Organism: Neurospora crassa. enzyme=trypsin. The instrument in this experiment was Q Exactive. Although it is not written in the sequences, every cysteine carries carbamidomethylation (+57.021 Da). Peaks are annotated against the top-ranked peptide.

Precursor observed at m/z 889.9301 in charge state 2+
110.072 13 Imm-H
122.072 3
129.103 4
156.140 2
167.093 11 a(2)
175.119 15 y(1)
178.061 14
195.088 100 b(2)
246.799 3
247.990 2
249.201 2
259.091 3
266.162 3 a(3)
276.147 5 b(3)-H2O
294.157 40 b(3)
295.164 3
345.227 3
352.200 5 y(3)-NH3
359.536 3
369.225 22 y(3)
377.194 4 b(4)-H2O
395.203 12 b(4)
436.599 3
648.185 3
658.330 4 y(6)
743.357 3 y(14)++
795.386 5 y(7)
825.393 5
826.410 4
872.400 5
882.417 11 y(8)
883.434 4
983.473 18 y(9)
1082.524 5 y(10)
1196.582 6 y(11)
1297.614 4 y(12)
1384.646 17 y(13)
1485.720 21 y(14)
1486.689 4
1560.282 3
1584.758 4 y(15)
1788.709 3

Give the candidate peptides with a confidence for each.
{"GHVTSTNVTSHGMTPPR": "99%"}

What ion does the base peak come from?
The peak at m/z 195.088 is the ion b(2), which here means the first 2 residues (GH), charge 1+.